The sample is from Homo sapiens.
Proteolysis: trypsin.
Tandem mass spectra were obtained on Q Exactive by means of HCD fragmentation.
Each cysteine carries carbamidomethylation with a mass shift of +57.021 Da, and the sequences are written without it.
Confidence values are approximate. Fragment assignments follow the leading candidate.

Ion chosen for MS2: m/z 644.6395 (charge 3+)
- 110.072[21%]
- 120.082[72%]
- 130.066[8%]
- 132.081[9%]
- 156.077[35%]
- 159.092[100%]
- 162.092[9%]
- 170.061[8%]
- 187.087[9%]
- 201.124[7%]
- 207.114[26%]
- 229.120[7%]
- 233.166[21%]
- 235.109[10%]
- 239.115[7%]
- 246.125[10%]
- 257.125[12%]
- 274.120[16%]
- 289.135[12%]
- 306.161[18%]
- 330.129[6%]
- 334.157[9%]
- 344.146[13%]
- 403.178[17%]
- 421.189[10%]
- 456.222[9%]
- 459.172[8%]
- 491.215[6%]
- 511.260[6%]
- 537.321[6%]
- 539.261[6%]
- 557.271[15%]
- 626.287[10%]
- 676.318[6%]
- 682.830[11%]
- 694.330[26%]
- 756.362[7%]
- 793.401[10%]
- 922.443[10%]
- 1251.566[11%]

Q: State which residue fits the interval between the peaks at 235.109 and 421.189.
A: The interval measures 186.080 and matches tryptophan (W), residue mass 186.079.

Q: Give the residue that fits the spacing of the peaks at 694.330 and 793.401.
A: Between the peaks lies a gap of 99.071, matching valine (V), for which the residue mass is 99.068.

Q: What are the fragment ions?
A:
ion	m/z
imm(H)	110.072
imm(F)	120.082
y(1)	156.077
imm(W)	159.092
ID-CO internal	201.124
a(2)	207.114
ID internal	229.120
b(2)	235.109
y(2)-H2O	239.115
SW-CO internal	246.125
y(2)	257.125
SW internal	274.120
WF-CO internal	306.161
DDV internal	330.129
WF internal	334.157
IDD internal	344.146
b(3)-H2O	403.178
b(3)	421.189
y(4)	456.222
DDVE internal	459.172
FIDD internal	491.215
y(9)(2+)	511.260
y(5)-H2O	539.261
y(5)	557.271
y(11)(2+)	626.287
y(6)-H2O	676.318
y(12)(2+)	682.830
y(6)	694.330
y(13)(2+)	756.362
y(7)	793.401
y(8)	922.443
y(11)	1251.566

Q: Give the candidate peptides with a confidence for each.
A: {"FSWFIDDVEVHTAQTH": 0.99}

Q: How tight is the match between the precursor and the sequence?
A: The calculated m/z comes out at 644.6356, for an error of +6.0 ppm.

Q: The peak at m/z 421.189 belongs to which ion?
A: Ion: b(3). m/z: 421.189. Corresponds to the first 3 residues (FSW), charge 1+.

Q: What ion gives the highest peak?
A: The signal at m/z 159.092 corresponds to imm(W), namely the immonium ion of tryptophan.